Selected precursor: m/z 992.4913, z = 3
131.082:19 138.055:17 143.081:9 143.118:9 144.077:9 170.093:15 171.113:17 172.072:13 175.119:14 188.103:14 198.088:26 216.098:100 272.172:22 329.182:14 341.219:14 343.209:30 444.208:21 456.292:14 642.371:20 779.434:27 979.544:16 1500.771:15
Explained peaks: {"131.08": "a1", "143.12": "internal GL-CO", "171.11": "internal GL", "175.12": "y1", "188.10": "a2", "198.09": "b2-H2O", "216.10": "b2", "272.17": "y2", "329.18": "b3", "343.21": "y3", "444.21": "b4", "456.29": "y4", "642.37": "y5", "779.43": "y6", "979.54": "y8"}
Possible sequences:
1. [Carbamidomethyl]-TGLDSPTGIDFSDITANSFTVHWIAPR | low

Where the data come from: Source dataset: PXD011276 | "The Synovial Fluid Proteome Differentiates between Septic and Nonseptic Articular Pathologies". Taxon: Equus caballus. Sample details: material: synovial fluid; health: osteochondrosis; extract: ProteoMiner low-abundance protein enrichment, on-bead tryptic digest. The enzyme used for digestion was trypsin. Instrument = Q Exactive.